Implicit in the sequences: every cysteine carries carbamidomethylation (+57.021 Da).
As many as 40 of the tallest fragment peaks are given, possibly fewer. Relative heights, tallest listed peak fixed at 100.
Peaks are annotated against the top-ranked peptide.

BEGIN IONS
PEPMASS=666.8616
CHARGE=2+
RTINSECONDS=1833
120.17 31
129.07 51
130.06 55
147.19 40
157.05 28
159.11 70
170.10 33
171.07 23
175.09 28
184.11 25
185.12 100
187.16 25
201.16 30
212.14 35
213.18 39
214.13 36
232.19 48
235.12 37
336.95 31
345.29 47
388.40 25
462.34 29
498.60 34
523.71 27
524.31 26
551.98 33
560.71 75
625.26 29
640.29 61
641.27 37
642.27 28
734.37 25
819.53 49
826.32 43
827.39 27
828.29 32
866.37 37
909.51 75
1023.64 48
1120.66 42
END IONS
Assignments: y1 +K at 147.19 | y4 +AGI at 388.40 | y9 at 909.51 | y10 +N at 1023.64 | y11 +P at 1120.66 | b2 +VL at 213.18 | a2 at 185.12 | immonium F at 120.17
Top candidate: VLPNSSAFEAGIK (90%)
Elemental formula: C60H97N15O19
Monoisotopic mass: 1331.7085 Da
Precursor mass error: +0.1 ppm
Explained intensity: 25%
Bond coverage: 5 of 12
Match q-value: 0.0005
Protein match: Probable serine protease do-like (degP, P57322)
Position in protein: 321-333
Precursor neutral mass: 1331.709 Da
Order not shown by the fragments: V1-L2, S5-E9, A10-I12

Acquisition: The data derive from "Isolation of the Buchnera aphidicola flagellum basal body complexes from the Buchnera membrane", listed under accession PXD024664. Sample organism: Buchnera aphidicola str. APS (Acyrthosiphon pisum). Buchnera cells isolated from pea aphids, lysed (lysozyme, EDTA, Triton, DNase), pH 10, 5000g spins, 30,000g pellet in TET buffer; SDS-PAGE bands excised; C18 nanoLC-MS/MS on Orbitrap Fusion, HCD; SEQUEST/Proteome Discoverer. Experimental condition: strain: APS (symbiont of Acyrthosiphon pisum); material: Buchnera cells isolated from pea aphids; host: Acyrthosiphon pisum line LSR1, 4th instar. Enzymatic digestion was performed using trypsin. Instrument = Orbitrap Fusion. Fragment tolerance: 0.5 m/z.